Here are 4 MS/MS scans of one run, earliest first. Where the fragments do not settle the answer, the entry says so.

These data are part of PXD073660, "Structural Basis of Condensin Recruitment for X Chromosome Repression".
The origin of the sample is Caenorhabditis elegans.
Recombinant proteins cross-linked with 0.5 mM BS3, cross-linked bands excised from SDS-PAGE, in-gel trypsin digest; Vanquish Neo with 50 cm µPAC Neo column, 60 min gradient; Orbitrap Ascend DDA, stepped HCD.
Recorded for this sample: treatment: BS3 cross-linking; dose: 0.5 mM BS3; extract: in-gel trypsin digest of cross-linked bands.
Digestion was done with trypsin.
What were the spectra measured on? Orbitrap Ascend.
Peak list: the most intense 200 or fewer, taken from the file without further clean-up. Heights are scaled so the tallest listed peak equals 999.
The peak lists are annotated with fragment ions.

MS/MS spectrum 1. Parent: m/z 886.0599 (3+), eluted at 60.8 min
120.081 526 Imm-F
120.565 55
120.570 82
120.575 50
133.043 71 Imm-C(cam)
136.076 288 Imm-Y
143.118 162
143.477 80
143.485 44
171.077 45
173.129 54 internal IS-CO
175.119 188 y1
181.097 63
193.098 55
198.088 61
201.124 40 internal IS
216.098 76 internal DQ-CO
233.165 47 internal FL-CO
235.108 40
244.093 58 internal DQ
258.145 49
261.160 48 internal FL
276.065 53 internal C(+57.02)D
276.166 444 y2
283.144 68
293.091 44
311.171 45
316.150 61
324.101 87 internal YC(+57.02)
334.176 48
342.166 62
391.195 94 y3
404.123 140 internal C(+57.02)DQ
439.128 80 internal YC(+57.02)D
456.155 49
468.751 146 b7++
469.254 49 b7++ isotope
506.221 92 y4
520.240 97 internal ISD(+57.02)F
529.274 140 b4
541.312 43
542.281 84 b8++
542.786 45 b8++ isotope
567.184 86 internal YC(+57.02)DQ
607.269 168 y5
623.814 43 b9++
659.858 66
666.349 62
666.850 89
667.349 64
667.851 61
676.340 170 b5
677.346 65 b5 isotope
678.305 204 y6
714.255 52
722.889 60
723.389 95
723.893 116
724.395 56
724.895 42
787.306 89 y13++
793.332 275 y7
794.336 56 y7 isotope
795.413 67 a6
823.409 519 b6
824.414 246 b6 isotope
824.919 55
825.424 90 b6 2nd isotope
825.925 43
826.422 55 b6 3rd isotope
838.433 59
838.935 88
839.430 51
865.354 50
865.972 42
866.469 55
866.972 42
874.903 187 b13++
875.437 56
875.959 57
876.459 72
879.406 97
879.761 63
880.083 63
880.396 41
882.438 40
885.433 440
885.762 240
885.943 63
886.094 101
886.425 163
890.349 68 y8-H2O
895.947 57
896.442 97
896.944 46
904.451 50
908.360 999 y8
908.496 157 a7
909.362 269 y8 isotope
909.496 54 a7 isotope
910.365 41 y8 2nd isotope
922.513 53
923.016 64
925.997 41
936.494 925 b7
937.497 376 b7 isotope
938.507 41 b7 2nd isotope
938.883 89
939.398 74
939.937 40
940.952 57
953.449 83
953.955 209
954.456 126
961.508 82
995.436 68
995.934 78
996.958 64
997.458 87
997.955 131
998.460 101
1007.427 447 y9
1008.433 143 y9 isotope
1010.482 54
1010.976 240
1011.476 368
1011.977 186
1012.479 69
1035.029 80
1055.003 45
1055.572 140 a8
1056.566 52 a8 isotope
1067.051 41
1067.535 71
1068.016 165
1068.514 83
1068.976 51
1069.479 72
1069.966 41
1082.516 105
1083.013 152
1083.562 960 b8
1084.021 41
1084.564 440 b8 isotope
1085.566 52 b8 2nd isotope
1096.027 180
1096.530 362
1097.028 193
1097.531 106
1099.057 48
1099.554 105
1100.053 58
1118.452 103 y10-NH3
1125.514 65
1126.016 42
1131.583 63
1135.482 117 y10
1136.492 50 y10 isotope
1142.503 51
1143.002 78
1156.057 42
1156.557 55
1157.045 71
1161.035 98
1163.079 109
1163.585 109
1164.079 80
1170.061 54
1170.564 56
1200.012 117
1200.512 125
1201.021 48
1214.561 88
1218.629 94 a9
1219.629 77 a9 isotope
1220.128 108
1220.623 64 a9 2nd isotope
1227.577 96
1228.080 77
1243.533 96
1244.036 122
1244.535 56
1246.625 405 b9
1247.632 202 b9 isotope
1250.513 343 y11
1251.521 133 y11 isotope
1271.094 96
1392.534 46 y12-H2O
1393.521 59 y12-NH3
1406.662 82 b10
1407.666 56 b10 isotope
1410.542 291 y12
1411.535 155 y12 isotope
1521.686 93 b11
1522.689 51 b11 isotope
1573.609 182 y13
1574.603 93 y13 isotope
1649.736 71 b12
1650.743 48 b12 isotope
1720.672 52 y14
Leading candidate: RISD(+57.02)FFLFYC(+57.02)DQVDDATDDTR
Conf.: uncertain, 50%
Alternatives: (+57.02)-RISDFFLFYC(+57.02)DQVDDATDDTR (outside chance, 20%); something else (outside chance, 30%)
Localization is not certain.
Measured neutral mass: 2655.158 Da

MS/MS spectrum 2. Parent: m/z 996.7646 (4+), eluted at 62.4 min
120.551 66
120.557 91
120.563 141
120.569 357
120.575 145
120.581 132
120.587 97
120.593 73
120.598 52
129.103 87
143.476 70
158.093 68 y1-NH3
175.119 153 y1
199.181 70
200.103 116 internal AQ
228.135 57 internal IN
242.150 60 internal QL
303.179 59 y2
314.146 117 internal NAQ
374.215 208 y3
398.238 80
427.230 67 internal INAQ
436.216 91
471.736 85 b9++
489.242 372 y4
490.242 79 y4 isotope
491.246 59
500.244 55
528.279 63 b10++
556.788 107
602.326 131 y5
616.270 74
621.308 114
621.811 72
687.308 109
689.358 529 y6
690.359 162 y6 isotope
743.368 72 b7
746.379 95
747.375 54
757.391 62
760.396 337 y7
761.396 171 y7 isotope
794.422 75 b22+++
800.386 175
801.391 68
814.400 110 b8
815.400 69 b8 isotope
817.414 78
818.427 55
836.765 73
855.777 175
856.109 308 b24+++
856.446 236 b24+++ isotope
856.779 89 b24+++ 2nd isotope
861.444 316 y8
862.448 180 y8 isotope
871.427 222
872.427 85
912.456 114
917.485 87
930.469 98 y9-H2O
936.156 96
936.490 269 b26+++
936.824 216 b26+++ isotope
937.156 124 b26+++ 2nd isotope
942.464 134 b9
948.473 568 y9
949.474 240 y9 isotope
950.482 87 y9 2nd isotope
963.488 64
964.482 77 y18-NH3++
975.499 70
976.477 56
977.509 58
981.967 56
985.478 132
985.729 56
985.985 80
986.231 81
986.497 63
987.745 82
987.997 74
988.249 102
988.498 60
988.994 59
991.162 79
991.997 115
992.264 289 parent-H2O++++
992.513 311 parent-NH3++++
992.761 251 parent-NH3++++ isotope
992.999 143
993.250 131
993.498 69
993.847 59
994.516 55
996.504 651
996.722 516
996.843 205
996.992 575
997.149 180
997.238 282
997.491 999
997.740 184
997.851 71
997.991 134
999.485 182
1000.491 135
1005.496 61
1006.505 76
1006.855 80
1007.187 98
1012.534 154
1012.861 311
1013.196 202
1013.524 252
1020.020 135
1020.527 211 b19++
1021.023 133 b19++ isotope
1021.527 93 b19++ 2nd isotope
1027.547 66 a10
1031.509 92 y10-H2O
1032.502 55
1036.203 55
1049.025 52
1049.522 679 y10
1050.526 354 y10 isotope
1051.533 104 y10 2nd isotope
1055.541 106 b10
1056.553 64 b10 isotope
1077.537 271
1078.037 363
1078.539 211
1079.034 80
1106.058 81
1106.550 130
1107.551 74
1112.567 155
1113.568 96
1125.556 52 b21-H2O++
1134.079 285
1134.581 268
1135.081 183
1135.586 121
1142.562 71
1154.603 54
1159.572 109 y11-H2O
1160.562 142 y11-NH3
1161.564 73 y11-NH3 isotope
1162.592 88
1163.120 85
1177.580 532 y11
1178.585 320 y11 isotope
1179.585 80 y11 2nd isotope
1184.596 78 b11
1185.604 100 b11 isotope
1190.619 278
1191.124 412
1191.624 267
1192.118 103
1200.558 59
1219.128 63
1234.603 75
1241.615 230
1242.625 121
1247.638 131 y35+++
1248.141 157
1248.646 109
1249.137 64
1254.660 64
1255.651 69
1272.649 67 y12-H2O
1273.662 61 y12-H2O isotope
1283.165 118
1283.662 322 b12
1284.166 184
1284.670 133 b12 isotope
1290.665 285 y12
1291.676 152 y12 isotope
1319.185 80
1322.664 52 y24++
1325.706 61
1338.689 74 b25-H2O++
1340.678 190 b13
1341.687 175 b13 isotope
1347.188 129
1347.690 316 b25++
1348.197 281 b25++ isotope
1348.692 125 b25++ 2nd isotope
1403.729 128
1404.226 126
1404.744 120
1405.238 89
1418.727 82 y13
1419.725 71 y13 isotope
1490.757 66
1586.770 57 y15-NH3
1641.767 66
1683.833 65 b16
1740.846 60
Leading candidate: RSEADALAQLEVGEDVK(+58.01)GIDIINAQLQTSTASIDAQR
Conf.: outside chance, 35%
Alternatives: something else (favoured, 65%)
Measured neutral mass: 3983.029 Da

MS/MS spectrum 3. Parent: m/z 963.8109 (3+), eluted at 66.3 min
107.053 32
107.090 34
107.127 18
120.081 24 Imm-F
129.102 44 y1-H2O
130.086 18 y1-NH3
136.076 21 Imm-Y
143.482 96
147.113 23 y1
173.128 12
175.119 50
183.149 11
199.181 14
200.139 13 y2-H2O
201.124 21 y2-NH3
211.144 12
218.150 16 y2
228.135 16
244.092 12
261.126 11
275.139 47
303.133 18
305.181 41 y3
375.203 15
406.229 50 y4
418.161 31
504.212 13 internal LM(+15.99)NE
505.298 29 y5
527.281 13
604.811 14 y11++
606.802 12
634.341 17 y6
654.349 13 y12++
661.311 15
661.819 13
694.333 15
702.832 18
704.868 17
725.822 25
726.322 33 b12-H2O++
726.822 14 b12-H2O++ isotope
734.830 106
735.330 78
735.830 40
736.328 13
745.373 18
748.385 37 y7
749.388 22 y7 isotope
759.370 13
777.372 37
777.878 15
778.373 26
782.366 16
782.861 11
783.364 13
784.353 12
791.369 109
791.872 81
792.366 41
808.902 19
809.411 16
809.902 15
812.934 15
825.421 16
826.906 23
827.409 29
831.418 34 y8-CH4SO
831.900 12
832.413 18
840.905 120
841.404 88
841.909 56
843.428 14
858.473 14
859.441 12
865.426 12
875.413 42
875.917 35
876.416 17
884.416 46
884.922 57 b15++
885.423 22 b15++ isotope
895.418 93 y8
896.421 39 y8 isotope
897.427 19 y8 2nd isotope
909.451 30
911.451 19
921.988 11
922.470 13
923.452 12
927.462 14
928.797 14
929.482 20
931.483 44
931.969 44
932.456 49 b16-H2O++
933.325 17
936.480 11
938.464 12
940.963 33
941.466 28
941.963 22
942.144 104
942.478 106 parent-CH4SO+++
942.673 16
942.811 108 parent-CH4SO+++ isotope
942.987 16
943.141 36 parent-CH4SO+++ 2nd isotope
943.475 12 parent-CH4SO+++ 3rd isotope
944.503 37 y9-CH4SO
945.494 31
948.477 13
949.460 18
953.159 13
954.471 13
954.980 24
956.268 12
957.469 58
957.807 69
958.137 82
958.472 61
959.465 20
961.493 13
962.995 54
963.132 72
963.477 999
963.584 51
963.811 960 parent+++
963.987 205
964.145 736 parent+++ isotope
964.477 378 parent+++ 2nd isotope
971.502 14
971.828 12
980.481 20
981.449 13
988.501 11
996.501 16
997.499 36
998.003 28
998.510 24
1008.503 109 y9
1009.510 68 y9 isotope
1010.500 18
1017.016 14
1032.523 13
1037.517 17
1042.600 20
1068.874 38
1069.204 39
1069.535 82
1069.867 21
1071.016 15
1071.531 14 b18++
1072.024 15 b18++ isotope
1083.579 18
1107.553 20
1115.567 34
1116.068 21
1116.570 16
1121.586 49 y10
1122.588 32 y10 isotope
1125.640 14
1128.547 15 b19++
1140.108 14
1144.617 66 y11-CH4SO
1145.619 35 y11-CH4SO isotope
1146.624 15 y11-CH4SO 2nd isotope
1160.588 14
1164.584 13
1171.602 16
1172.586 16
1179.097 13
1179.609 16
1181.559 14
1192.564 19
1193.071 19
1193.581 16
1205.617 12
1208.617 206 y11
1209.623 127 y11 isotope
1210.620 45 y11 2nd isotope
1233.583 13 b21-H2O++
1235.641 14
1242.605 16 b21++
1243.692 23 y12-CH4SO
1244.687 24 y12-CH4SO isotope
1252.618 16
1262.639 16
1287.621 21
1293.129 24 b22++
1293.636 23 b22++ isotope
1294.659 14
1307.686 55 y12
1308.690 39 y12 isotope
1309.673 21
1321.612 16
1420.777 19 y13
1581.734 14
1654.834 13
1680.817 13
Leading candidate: EFDNK(+43.01)GVRDYAMIVSLLM(+15.99)NEVTSAK
Conf.: outside chance, 35%
Alternatives: (+43.01)-EFDNKGVRDYAMIVSLLM(+15.99)NEVTSAK (outside chance, 35%); something else (outside chance, 30%)
Localization is not certain.
Measured neutral mass: 2888.411 Da

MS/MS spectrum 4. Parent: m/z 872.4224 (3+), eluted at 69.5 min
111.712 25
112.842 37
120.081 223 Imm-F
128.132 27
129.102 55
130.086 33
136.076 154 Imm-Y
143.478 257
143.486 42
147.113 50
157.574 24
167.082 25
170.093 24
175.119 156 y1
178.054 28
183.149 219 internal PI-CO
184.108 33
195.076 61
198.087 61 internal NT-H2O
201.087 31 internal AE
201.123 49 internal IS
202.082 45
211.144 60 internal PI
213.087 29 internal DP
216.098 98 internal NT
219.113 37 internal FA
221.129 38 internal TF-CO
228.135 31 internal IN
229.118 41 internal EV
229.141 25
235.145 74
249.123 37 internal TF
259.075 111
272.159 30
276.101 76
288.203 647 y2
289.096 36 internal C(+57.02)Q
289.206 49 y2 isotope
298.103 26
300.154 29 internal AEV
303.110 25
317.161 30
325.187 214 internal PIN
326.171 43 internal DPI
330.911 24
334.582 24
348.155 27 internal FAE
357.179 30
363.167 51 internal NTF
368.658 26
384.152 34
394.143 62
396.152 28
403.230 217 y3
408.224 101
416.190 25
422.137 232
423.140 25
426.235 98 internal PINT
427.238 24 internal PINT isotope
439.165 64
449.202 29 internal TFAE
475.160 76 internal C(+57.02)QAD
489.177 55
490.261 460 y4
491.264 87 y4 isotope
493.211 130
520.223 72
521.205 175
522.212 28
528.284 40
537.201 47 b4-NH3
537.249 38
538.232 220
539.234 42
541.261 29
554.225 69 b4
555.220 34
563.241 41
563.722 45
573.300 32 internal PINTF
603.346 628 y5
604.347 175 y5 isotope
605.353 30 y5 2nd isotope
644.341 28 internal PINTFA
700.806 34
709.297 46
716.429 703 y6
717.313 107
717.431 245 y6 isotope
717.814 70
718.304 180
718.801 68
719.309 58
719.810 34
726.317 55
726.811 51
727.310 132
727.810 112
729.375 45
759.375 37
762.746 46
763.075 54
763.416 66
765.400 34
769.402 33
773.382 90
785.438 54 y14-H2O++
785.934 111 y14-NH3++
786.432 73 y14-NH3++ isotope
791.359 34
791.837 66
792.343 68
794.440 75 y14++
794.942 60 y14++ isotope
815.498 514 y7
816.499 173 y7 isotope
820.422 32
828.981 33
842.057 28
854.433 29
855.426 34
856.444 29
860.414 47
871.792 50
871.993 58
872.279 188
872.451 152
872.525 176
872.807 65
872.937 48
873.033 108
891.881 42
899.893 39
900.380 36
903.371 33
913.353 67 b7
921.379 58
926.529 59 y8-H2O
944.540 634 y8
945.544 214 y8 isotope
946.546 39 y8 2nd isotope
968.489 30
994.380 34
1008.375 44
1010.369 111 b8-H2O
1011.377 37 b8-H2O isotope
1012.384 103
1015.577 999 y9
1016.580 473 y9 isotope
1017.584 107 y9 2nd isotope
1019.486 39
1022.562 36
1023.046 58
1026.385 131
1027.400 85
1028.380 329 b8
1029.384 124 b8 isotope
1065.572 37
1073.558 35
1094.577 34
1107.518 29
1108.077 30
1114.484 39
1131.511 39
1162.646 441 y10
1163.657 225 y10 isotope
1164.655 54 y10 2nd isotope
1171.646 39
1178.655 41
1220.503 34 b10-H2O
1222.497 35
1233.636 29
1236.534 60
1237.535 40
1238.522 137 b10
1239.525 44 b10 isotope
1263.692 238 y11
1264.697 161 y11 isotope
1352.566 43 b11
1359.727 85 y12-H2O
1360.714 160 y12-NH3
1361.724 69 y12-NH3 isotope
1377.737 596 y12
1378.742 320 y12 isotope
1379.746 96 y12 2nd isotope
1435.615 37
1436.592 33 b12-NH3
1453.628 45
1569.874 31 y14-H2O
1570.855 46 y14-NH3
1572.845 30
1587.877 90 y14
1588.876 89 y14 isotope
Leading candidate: QM(+31.99)YVC(+57.02)QADPINTFAEVLISDLR
Conf.: probable, 85%
Alternatives: something else (outside chance, 15%)
Mods: dioxidation on M2 and carbamidomethylation on C5; Formula: C113H179N29O38S2; Theoretical neutral mass: 2614.2407 Da; Explained intensity: 65%; Backbone bonds with an ion: 15 of 21; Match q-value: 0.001; Protein: Condensin complex subunit capg-1 (capg-1, G5EFJ4); Organism: Caenorhabditis elegans; Measured neutral mass: 2614.245 Da; Order not shown by the fragments: Q1-V4, C5-A7, P9-I10